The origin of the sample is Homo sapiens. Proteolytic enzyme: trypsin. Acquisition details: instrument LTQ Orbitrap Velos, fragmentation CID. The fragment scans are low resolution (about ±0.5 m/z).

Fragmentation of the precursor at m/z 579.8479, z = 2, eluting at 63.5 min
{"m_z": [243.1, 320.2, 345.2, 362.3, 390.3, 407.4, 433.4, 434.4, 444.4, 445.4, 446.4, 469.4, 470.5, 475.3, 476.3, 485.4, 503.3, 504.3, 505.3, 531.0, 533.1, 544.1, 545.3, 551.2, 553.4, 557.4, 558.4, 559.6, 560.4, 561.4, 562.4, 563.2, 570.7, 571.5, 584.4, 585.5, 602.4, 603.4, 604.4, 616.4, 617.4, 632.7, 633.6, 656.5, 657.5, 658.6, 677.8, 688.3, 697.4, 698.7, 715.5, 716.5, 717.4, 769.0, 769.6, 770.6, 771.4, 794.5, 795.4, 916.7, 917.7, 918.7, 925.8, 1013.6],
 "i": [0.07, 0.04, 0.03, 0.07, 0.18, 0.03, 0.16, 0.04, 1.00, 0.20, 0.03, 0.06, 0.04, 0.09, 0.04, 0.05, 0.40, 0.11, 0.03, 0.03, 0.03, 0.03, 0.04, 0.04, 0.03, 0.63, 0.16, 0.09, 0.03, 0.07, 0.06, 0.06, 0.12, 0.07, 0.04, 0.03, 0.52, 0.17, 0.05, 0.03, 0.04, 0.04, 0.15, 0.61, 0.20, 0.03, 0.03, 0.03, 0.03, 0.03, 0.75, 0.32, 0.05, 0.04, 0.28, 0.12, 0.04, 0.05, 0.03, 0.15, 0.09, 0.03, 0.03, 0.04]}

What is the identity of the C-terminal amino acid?
Lysine [K].

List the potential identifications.
GGGAFLVLPLSK, probability 99%

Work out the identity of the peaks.
243.1 b4 | 362.3 a5 | 390.3 b5 | 444.4 y4 | 445.4 y4 iso1 | 475.3 a6 | 485.4 b6-H2O | 503.3 b6 | 504.3 b6 iso1 | 557.4 y5 | 558.4 y5 iso1 | 570.7 prec-H2O++ | 584.4 b7-H2O | 602.4 b7 | 603.4 b7 iso1 | 656.5 y6 | 657.5 y6 iso1 | 697.4 b8-H2O | 715.5 b8 | 716.5 b8 iso1 | 769.6 y7 | 770.6 y7 iso1 | 794.5 b9-H2O | 795.4 b9-H2O iso1 | 916.7 y8 | 917.7 y8 iso1 | 925.8 b10

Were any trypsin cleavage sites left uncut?
There are none.

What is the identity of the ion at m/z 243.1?
Peak m/z 243.1 -> b4: the first 4 residues (GGGA), charge 1+.